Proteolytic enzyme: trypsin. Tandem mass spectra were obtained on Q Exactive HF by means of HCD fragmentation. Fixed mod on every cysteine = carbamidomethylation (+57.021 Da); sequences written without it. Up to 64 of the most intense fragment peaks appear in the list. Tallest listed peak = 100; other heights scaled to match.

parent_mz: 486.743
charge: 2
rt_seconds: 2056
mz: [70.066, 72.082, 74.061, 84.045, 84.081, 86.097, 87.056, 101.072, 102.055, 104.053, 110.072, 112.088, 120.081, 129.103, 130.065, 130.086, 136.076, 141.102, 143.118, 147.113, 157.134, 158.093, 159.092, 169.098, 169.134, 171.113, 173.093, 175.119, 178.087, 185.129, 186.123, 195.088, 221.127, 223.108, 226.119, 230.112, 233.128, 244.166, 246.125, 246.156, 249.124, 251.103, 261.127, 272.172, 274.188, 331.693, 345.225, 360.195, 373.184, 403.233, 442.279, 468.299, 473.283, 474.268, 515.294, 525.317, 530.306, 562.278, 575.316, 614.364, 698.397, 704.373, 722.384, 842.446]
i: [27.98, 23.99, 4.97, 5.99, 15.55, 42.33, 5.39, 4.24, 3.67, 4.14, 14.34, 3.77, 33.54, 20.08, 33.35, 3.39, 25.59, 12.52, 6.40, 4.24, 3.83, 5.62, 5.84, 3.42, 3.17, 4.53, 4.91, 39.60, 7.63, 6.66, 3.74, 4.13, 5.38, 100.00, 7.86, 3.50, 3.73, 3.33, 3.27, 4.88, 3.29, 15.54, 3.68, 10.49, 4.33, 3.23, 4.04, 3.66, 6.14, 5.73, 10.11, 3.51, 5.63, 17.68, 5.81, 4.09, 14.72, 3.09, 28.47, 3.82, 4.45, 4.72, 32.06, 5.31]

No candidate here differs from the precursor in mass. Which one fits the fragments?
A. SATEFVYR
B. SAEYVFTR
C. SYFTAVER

C, i.e. SYFTAVER.

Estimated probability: 0.99
Peak labels: 175.119: y1, 403.233: y3, 474.268: y4, 575.316: y5, 722.384: y6, 251.103: b2, 158.093: y1-NH3, 704.373: y6-H2O, 223.108: a2, 143.118: internal AV-CO, 171.113: internal AV, 173.093: internal TA, 221.127: internal FT-CO, 249.124: internal FT, 72.082: Imm-V, 74.061: Imm-T, 84.045: Imm-E-H2O, 102.055: Imm-E, 112.088: Imm-R-NH3, 120.081: Imm-F, 136.076: Imm-Y